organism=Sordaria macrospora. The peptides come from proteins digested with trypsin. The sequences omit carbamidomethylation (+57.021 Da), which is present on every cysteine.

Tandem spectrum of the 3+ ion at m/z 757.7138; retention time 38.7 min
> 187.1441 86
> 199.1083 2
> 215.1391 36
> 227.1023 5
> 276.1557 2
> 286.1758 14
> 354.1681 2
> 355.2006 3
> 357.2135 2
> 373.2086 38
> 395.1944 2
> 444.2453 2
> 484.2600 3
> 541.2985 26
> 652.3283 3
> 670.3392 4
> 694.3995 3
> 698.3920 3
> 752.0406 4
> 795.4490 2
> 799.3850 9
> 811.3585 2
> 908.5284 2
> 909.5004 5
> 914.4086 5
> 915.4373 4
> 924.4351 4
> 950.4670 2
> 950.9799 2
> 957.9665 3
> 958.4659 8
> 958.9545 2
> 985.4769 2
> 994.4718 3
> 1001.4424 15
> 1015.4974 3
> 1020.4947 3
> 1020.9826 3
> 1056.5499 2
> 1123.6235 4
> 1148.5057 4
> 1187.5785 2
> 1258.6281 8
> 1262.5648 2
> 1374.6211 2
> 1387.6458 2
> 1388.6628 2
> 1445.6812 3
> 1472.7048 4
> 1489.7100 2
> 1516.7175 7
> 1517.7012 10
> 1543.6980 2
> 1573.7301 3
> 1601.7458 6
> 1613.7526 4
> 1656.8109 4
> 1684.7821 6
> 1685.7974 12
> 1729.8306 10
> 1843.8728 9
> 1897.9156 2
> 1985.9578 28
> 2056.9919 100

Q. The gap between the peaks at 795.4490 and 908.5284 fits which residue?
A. Subtraction gives 113.0794, which matches the residue mass of leucine or isoleucine (L/I) (113.0841).

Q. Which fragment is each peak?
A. y2 at 276.16, y3 at 373.21, y4 at 444.25, y5 at 541.30, y6 at 670.34, y7 at 799.39, y8 at 914.41, y9 at 1001.44, y10 at 1148.51, y11 at 1262.56, y14 at 1573.73, y15 at 1729.83, y16 at 1843.87, y17(2+) at 957.97, y18 at 1985.96, y19 at 2056.99, b2 at 215.14, b3 at 286.18, b4 at 357.21, b7 at 698.39, b8 at 795.45, b9 at 908.53, b11 at 1123.62, y3-H2O at 355.20, y6-H2O at 652.33, y17-NH3 at 1897.92, y19-NH3(2+) at 1020.49, a2 at 187.14, p-NH3(3+) at 752.04, int(EP-CO) at 199.11, int(EP) at 227.10, int(EPAP) at 395.19

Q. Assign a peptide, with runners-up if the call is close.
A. TLAAANRPITNFSDEEPAPEK, 99%

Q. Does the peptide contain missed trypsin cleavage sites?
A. None.

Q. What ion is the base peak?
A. m/z 2056.9919 is identified as y19, representing the last 19 residues (AAANRPITNFSDEEPAPEK), charge 1+.